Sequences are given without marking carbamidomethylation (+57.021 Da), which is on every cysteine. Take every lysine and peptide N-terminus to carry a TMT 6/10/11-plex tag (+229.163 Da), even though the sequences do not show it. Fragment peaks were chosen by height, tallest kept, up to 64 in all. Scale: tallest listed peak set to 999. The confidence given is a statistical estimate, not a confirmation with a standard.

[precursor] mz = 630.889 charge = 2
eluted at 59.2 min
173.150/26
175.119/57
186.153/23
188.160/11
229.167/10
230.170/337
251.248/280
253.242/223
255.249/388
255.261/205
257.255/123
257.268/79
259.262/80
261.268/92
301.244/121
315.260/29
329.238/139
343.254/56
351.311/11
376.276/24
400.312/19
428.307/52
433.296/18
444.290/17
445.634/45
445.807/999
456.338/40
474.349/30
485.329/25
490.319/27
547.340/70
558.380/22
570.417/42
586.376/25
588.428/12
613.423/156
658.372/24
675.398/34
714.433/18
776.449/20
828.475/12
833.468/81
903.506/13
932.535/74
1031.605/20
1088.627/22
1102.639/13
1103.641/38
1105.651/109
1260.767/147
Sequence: VVGTQGGGK (0.99)
Mods: only the fixed ones | Elemental formula: C49[13C]8H99N13[15N]2O16 | Intensity explained: 28% | Bonds covered: 8 of 8 | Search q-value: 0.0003 | From protein: Tripeptidyl-peptidase 1 (A0A3Q2CT23) | Position in protein: 254-262 | Taxon: Cyprinodon variegatus | Measured neutral mass: 1259.763 Da
Fragment ions: cleaved tag (230.170) | a1 (301.244) | b1 (329.238) | y1 (376.276) | a2 (400.312) | b2 (428.307) | y2 (433.296) | b3 (485.329) | y3 (490.319) | y4 (547.340) | a4 (558.380) | b4 (586.376) | y5-NH3 (658.372) | y5 (675.398) | b5 (714.433) | y6 (776.449) | b7 (828.475) | y7 (833.468) | y8 (932.535) | prec (1260.767)

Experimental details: The sample originates from Cyprinodon variegatus. Experimental condition: run type: fraction series; material: liver; sex: male; TMT mix: 5 ethinyl estradiol 100 ng/L pools and 5 solvent control (DMSO) pools; time: 7 days exposure. The enzyme used for digestion was trypsin. The mass spectrometer used for acquisition was LTQ Orbitrap Elite.